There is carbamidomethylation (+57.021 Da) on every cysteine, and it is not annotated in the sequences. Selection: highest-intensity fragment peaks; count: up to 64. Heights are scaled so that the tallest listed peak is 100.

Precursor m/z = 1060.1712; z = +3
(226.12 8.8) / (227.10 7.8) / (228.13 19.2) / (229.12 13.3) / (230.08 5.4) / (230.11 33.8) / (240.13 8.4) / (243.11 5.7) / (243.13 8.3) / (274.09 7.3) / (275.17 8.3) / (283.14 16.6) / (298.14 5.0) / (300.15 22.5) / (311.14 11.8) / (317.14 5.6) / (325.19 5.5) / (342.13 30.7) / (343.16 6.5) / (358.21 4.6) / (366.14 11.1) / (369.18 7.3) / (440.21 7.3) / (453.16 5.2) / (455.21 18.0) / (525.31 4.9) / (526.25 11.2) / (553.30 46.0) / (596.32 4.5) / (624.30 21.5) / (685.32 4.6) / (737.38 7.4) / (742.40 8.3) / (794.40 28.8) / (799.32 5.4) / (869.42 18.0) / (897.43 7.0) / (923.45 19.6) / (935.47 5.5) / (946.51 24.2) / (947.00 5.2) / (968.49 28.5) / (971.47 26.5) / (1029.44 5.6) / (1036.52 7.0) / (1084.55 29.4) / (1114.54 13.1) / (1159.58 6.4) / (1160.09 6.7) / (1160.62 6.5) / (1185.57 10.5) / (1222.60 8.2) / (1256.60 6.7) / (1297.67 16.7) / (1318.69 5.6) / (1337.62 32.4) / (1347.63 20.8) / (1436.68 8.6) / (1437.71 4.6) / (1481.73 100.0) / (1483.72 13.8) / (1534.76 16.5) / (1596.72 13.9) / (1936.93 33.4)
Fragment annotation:
| m/z | ion |
|---|---|
| 624.30 | y5 |
| 737.38 | y6 +L |
| 794.40 | y7 +G |
| 923.45 | y8 +E |
| 1036.52 | y9 +I |
| 1222.60 | y11 +GE |
| 298.14 | b3 +APE |
| 526.25 | b5 +EV |
| 869.42 | b8 +TEL |
| 968.49 | b9 +V |
What it could be:
  APEEVTELVLDNCLCVNGEIEGLNDTFK | 90%
Modified residues: only the fixed ones
Elemental formula: C135H216N34O50S2
Monoisotopic mass: 3177.4846 Da
Explained intensity: 17%
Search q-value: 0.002
Organism: Mus musculus
Measured neutral mass: 3177.492 Da

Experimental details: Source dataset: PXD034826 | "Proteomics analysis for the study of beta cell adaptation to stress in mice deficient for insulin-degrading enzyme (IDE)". The biological material was derived from Mus musculus. Protease used: trypsin. Spectra from timsTOF. Note that fragments of known charge are reported as if singly charged.